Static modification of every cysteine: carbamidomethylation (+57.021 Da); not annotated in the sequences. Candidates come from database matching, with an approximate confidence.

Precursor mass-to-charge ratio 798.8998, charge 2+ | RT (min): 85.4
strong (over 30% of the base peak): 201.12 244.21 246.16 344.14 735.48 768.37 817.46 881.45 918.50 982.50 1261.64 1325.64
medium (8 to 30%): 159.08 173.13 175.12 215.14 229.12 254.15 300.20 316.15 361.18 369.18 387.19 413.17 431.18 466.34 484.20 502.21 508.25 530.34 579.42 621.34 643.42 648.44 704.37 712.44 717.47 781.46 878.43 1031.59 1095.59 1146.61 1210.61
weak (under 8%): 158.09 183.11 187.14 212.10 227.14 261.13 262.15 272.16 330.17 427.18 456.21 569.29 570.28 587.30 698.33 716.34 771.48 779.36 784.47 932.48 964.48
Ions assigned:
| m/z | ion |
|---|---|
| 175.12 | y1 +R |
| 246.16 | y2 +A |
| 361.18 | y3 +D |
| 508.25 | y4 +F |
| 621.34 | y5 +L |
| 768.37 | y6 +M(+15.99) |
| 881.45 | y7 +L |
| 982.50 | y8 +T |
| 1095.59 | y9 +I |
| 1210.61 | y10 +D |
| 1325.64 | y11 +D |
| 159.08 | b2 +AS |
| 272.16 | b3 +L |
| 387.19 | b4 +D |
| 502.21 | b5 +D |
| 716.34 | b7 +IT |
| 158.09 | y1-17 |
| 704.37 | y6-64 |
| 817.46 | y7-64 |
| 918.50 | y8-64 |
| 964.48 | y8-18 |
| 1031.59 | y9-64 |
| 1146.61 | y10-64 |
| 1261.64 | y11-64 |
| 254.15 | b3-18 |
| 369.18 | b4-18 |
| 484.20 | b5-18 |
| 698.33 | b7-18 |
| 173.13 | internal-SL-28 |
| 183.11 | internal-SL-18 |
| 187.14 | internal-IT-28 |
| 201.12 | internal-SL |
| 215.14 | internal-IT |
| 229.12 | internal-LD |
| 261.13 | internal-LM(+15.99) |
| 316.15 | internal-SLD |
| 330.17 | internal-DIT |
| 344.14 | internal-LDD |
| 431.18 | internal-SLDD |
First choice: ASLDDITLM(+15.99)LFDAR [99%]
PTMs: oxidation on M9; Chemical formula: C69H113N17O24S; Calculated mass: 1595.7865 Da; Matched intensity: 79%; Bond coverage: 12 of 13; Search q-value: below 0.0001; Neutral mass: 1595.785 Da; Stretches of unproven order: A1-S2

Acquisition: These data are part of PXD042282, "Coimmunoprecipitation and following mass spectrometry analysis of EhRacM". This one is from Entamoeba histolytica HM-1:IMSS. The sample: strain: HM-1:IMSS; material: trophozoites; genotype: empty vector (pEhEx-HA mock); treatment: DSP crosslinking; medium: BIS medium; extract: anti-HA co-immunoprecipitation eluate. Proteins were cut into peptides with trypsin. Acquisition was done on Orbitrap Fusion Lumos.